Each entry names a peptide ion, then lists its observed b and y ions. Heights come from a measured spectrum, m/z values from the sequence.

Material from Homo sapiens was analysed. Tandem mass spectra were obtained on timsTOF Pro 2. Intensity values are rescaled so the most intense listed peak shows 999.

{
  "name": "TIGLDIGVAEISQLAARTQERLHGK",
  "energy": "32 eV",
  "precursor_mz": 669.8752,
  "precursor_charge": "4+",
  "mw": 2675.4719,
  "productMz": [215.139, 454.277, 500.271, 670.377, 797.942, 854.484, 919.006, 954.524, 968.527, 969.536, 1004.058, 1032.569, 1034.058, 1089.111, 1124.628, 1146.625],
  "rel_int": [400, 210, 714, 999, 504, 255, 440, 809, 599, 335, 355, 445, 430, 470, 490, 330],
  "ann": ["b2", "y4", "b5", "b7", "y14++", "y15++", "y16++", "y17++", "y8", "b19++", "y18++", "y19++", "b20++", "y20++", "y9", "y21++"]
}

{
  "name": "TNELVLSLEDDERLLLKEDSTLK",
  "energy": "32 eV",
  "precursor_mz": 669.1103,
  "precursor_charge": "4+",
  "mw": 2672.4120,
  "productMz": [216.098, 345.140, 448.277, 458.225, 557.293, 670.377, 757.409, 820.441, 902.470, 933.525, 959.012, 1002.528, 1059.070, 1108.605],
  "rel_int": [617, 548, 617, 428, 582, 599, 548, 571, 514, 554, 462, 371, 342, 999],
  "ann": ["b2", "b3", "y4", "b4", "b5", "b6", "b7", "y7", "y15++", "y8", "y16++", "y17++", "y18++", "y19++"]
}

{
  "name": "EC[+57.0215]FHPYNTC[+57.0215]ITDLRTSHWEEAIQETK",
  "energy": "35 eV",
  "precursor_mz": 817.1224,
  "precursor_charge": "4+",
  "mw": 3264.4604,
  "productMz": [437.149, 505.262, 567.277, 574.208, 618.346, 635.807, 689.383, 818.425, 834.324, 947.468, 972.477, 1029.019, 1066.968, 1109.034, 1160.007, 1224.528, 1538.604],
  "rel_int": [309, 574, 999, 284, 309, 625, 509, 696, 142, 393, 658, 541, 716, 702, 483, 374, 541],
  "ann": ["b3", "y4", "y9++", "b4", "y5", "y10++", "y6", "y7", "b6", "y8", "y16++", "y17++", "b17++", "y18++", "b18++", "b19++", "b12"]
}

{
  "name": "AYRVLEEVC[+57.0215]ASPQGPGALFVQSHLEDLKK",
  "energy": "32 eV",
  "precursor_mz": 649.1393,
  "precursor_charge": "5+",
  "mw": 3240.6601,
  "productMz": [235.108, 388.292, 391.209, 431.227, 480.761, 490.277, 503.319, 549.301, 560.776, 598.835, 603.361, 632.361, 639.811, 672.370, 728.912, 732.404, 745.445, 764.430, 780.877, 792.941, 841.467, 861.446, 869.978, 934.007, 960.515, 969.536, 982.534, 1026.050, 1097.595, 1191.583, 1196.663, 1278.615, 1343.732],
  "rel_int": [419, 266, 198, 263, 535, 227, 29, 149, 272, 357, 354, 214, 292, 999, 263, 302, 221, 425, 204, 438, 211, 850, 337, 269, 217, 165, 373, 29, 224, 282, 175, 195, 165],
  "ann": ["b2", "y3", "b3", "b7++", "b8++", "b4", "y4", "y9++", "b9++", "y10++", "b5", "y5", "b11++", "y11++", "y12++", "b6", "y6", "y13++", "b14++", "y14++", "y15++", "b7", "y16++", "y17++", "b8", "y8", "y18++", "y19++", "y9", "b10", "y10", "b11", "y11"]
}

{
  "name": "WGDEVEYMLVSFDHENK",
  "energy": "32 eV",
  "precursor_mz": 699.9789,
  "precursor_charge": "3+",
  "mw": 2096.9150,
  "productMz": [261.156, 321.646, 359.135, 395.180, 438.696, 488.178, 527.257, 610.292, 642.284, 691.824, 716.289, 756.345, 789.353, 805.880, 870.401, 876.385, 879.352, 927.914, 956.425, 975.453, 976.412, 1010.392, 1088.537, 1219.578, 1511.683],
  "rel_int": [664, 722, 495, 514, 373, 742, 349, 485, 562, 587, 354, 543, 766, 795, 480, 999, 330, 393, 524, 441, 490, 402, 281, 349, 218],
  "ann": ["y2", "y5++", "b3", "y6++", "y7++", "b4", "y4", "y10++", "y5", "y11++", "b6", "y12++", "y6", "y13++", "y14++", "y7", "b7", "y15++", "y16++", "y8", "b16++", "b8", "y9", "y10", "y12"]
}

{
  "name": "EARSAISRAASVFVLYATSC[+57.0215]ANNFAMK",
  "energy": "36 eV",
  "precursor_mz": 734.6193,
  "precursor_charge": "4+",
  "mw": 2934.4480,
  "productMz": [349.190, 358.190, 496.259, 572.250, 600.328, 610.302, 673.862, 723.397, 724.345, 779.939, 795.376, 795.382, 861.470, 896.989, 947.513, 955.412, 991.029, 1042.444, 1106.563, 1143.492, 1154.564, 1214.529, 1377.593],
  "rel_int": [241, 98, 122, 222, 201, 169, 525, 999, 184, 965, 156, 149, 235, 192, 175, 179, 224, 512, 186, 271, 194, 213, 149],
  "ann": ["y3", "b7++", "y4", "y10++", "b12++", "y5", "b13++", "b14++", "y6", "b15++", "y14++", "y7", "b16++", "b17++", "b18++", "y8", "b19++", "y9", "b21++", "y10", "y21++", "y11", "y12"]
}

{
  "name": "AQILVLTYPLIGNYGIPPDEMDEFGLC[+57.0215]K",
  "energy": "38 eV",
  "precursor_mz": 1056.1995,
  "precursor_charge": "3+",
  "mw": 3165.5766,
  "productMz": [307.143, 313.187, 426.271, 477.249, 525.340, 638.424, 670.779, 719.305, 739.471, 804.358, 868.387, 885.889, 902.535, 999.427, 999.587, 1112.671, 1128.470, 1133.032, 1214.564, 1225.755, 1265.087, 1340.550, 1427.706, 1437.603, 1607.708, 1616.905],
  "rel_int": [375, 301, 326, 251, 357, 518, 285, 999, 96, 434, 211, 279, 202, 236, 258, 152, 133, 208, 245, 285, 217, 158, 202, 164, 59, 152],
  "ann": ["y2", "b3", "b4", "y4", "b5", "b6", "y11++", "y12++", "b7", "y14++", "y7", "y15++", "b8", "y8", "b9", "b10", "y9", "y20++", "y21++", "b11", "y22++", "y11", "y25++", "y12", "y14", "b15"]
}

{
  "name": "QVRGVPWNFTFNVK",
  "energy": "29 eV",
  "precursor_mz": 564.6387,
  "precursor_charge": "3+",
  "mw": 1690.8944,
  "productMz": [221.132, 319.193, 360.224, 412.232, 441.257, 507.293, 540.325, 576.795, 593.312, 608.340, 637.378, 732.891, 755.409, 773.402, 782.425, 823.457, 869.452, 937.500, 1055.531, 1152.584, 1251.652],
  "rel_int": [589, 370, 395, 456, 237, 290, 999, 537, 207, 151, 308, 389, 234, 324, 99, 176, 450, 213, 240, 327, 133],
  "ann": ["b4++", "b6++", "y3", "b7++", "b4", "y4", "b5", "y9++", "b10++", "y5", "b6", "y12++", "y6", "b13++", "y13++", "b7", "y7", "b8", "y8", "y9", "y10"]
}

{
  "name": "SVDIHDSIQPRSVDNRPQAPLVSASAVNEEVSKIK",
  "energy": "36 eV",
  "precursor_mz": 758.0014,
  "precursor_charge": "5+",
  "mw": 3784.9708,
  "productMz": [260.197, 415.219, 475.324, 574.392, 602.333, 637.851, 703.435, 754.337, 775.384, 832.405, 832.477, 867.421, 946.520, 1045.589, 1107.057, 1116.626, 1163.599, 1213.133, 1248.633, 1335.683],
  "rel_int": [700, 251, 724, 999, 490, 688, 640, 425, 646, 485, 455, 305, 203, 305, 515, 54, 287, 825, 257, 473],
  "ann": ["y2", "b4", "y4", "y5", "y11++", "y12++", "y6", "b7", "b14++", "b15++", "y7", "b8", "y8", "y9", "b20++", "y10", "b21++", "b22++", "b11", "b25++"]
}

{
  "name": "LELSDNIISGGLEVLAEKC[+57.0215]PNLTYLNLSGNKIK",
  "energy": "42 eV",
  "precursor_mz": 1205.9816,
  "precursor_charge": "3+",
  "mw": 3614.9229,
  "productMz": [356.218, 672.320, 785.404, 867.964, 873.515, 898.488, 932.011, 985.520, 986.599, 1315.673, 1359.728, 1416.270],
  "rel_int": [768, 859, 462, 759, 793, 570, 619, 413, 660, 578, 710, 999],
  "ann": ["b3", "b6", "b7", "y15++", "y8", "b8", "y16++", "b9", "y9", "b24++", "y25++", "y26++"]
}

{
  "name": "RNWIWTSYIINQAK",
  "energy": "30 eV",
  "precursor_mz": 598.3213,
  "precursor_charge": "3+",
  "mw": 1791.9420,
  "productMz": [285.661, 378.701, 460.251, 570.315, 573.336, 686.420, 756.394, 849.483, 857.442, 936.515, 944.474, 1037.563, 1107.537, 1220.621],
  "rel_int": [407, 999, 423, 452, 501, 169, 199, 78, 189, 303, 299, 355, 163, 156],
  "ann": ["b4++", "b5++", "y4", "b4", "y5", "y6", "b5", "y7", "b6", "y8", "b7", "y9", "b8", "b9"]
}

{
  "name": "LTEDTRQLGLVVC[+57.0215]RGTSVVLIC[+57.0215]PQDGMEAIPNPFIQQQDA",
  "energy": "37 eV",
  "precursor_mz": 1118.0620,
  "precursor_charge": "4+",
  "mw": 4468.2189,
  "productMz": [333.140, 461.199, 589.258, 663.375, 702.342, 821.441, 849.951, 946.463, 993.526, 1043.060, 1060.506, 1099.602, 1156.144, 1157.559, 1236.159, 1270.643, 1284.685, 1341.680, 1564.781, 1600.299, 1601.763, 1656.841, 1658.784],
  "rel_int": [395, 458, 809, 263, 390, 585, 419, 439, 370, 595, 244, 556, 224, 999, 322, 502, 136, 93, 214, 385, 351, 443, 424],
  "ann": ["y3", "y4", "y5", "b12++", "y6", "b14++", "b15++", "y8", "b18++", "b19++", "y9", "b20++", "b21++", "y10", "b22++", "y11", "b23++", "y12", "b28++", "b29++", "y14", "b30++", "y15"]
}

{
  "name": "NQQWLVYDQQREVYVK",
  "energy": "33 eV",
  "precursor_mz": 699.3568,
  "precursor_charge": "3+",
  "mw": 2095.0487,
  "productMz": [243.109, 246.181, 371.167, 409.245, 557.247, 582.804, 664.336, 670.331, 713.870, 770.412, 793.457, 794.879, 844.413, 863.452, 927.481, 932.462, 975.479, 991.510, 1049.574, 1164.601],
  "rel_int": [478, 346, 384, 329, 363, 474, 525, 376, 828, 999, 166, 401, 350, 662, 495, 406, 205, 316, 316, 265],
  "ann": ["b2", "y2", "b3", "y3", "b4", "y9++", "y10++", "b5", "y11++", "y12++", "y6", "b12++", "b13++", "y13++", "y14++", "b7", "b15++", "y15++", "y8", "y9"]
}